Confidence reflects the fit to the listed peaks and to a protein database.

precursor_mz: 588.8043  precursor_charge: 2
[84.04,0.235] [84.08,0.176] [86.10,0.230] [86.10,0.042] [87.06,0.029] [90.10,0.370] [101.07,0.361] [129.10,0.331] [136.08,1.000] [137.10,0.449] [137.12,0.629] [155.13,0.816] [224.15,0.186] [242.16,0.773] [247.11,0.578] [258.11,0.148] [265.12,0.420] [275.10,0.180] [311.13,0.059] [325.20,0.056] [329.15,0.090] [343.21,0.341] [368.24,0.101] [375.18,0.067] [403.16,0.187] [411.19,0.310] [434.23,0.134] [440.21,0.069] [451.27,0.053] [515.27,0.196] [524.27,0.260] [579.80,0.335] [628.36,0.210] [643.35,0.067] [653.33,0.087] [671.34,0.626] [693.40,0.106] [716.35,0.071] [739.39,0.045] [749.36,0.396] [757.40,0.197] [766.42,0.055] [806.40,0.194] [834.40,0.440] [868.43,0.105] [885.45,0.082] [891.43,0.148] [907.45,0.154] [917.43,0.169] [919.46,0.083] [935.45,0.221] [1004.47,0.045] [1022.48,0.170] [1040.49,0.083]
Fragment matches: 155.13 [y1 +K(+8.01)] | 242.16 [y2 +S] | 343.21 [y3 +T] | 766.42 [y6 +IFY] | 411.19 [b3 +R(+10.01)ED] | 524.27 [b4 +I] | 671.34 [b5 +F] | 834.40 [b6 +Y] | 935.45 [b7 +T] | 1022.48 [b8 +S] | 137.12 [y1-H2O] | 224.15 [y2-H2O] | 325.20 [y3-H2O] | 917.43 [b7-H2O] | 1004.47 [b8-H2O] | 643.35 [a5] | 806.40 [a6] | 907.45 [a7] | 579.80 [p-H2O^2] | 247.11 [internal-YT-H2O] | 265.12 [internal-YT] | 84.04 [E-H2O immonium] | 86.10 [L/I immonium] | 136.08 [Y immonium]
Proposed peptides:
#1 R(+10.01)EDIFYTSK(+8.01): high
Modifications: a heavy SILAC label on R1 and a heavy SILAC label on K9
Elemental formula: C40[13C]12H79N7[15N]6O17
Calculated monoisotopic mass: 1175.5942 Da
Explained intensity: 64%
Bonds covered: 6 of 8
Observed mass: 1175.594 Da
Order taken from the database: R1-D3

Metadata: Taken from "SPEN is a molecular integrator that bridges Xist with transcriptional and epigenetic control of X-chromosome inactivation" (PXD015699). Sample origin: Mus musculus. Proteins were cut into peptides with trypsin. Spectra were recorded on Q Exactive HF-X using HCD fragmentation.